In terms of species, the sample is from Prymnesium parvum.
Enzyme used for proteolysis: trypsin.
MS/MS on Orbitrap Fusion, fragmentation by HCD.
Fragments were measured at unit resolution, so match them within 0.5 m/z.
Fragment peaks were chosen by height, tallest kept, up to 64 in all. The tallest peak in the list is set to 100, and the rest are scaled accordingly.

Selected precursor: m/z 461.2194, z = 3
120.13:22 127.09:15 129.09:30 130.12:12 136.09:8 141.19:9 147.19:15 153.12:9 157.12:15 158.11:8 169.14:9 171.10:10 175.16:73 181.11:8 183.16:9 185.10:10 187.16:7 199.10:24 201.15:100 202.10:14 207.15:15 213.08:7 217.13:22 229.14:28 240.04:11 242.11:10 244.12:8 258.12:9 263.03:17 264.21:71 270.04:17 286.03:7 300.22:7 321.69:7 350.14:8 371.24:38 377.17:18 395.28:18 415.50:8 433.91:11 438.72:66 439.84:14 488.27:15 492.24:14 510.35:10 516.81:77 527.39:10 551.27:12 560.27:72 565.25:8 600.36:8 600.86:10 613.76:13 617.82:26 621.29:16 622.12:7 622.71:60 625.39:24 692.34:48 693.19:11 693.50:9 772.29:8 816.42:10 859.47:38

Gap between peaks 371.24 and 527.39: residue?
The difference is 156.15, which corresponds to arginine (R), residue mass 156.10.

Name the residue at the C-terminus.
Residue: arginine (R).

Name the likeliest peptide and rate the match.
- M(ox)DSGVSFDRPVR (confidence 99%)

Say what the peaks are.
120.13,F immonium
157.12,y1-H2O
175.16,y1
263.03,b2
264.21,y6^3 or y4^2
321.69,y5^2
350.14,b3
371.24,y3
395.28,y6^2
438.72,y7^2
488.27,y8^2 or b5-H2O
510.35,y4-NH3
516.81,y9^2
527.39,y4
560.27,y10^2
617.82,y11^2
625.39,y5-NH3

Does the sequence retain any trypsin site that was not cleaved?
No missed sites.